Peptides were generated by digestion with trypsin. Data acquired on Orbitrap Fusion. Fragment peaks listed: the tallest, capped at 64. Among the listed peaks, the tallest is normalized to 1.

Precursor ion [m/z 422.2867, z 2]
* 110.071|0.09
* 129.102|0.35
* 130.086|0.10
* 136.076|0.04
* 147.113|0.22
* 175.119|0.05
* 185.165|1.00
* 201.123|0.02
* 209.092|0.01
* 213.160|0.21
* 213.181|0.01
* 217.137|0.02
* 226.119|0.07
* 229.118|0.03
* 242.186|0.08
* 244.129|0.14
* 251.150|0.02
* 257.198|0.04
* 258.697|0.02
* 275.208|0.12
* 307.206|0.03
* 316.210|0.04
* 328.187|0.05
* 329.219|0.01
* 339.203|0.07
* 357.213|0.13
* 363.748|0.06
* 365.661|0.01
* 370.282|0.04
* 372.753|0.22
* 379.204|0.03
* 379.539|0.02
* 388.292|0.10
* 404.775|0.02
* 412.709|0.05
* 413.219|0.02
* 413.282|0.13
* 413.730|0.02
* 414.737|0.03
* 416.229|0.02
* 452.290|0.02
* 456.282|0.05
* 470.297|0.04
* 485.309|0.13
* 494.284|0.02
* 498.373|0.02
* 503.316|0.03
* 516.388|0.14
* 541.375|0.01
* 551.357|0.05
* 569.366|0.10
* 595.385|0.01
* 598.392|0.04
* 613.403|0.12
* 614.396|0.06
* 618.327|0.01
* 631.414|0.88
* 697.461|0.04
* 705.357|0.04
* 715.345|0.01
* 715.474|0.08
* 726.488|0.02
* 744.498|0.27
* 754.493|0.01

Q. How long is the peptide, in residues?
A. Residues: 7.

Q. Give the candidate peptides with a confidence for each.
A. VIDKLKK
ID confidence: 0.99
Alternative assignments: -

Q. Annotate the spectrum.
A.
y1 147.113
y2 275.208
y3 388.292
y4 516.388
y4²⁺ 258.697
y5 631.414
y5²⁺ 316.210
y6 744.498
y6²⁺ 372.753
b2 213.160
b3 328.187
b4 456.282
b5 569.366
b6 697.461
y1-H2O 129.102
y1-NH3 130.086
y2-H2O 257.198
y3-H2O 370.282
y4-H2O 498.373
y5-H2O 613.403
y5-H2O²⁺ 307.206
y6-H2O 726.488
y6-H2O²⁺ 363.748
b5-H2O 551.357
a2 185.165
a5 541.375
prec-H2O²⁺ 413.282
internal ID-CO 201.123
internal ID 229.118
internal KL 242.186
internal DK 244.129
internal IDK 357.213
internal IDKL 470.297
internal DKLK 485.309

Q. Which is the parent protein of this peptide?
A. Valine--tRNA ligase (valS, A0ABV2FQW5, Enterocloster citroniae), residues 93 to 99 (not unique: other genes encoding it, 1).

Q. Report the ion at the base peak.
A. m/z: 185.165 | Ion: a2 | Description: the first 2 residues (VI), charge 1+, minus CO

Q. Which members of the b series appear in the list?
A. b2, b3, b4, b5 and b6.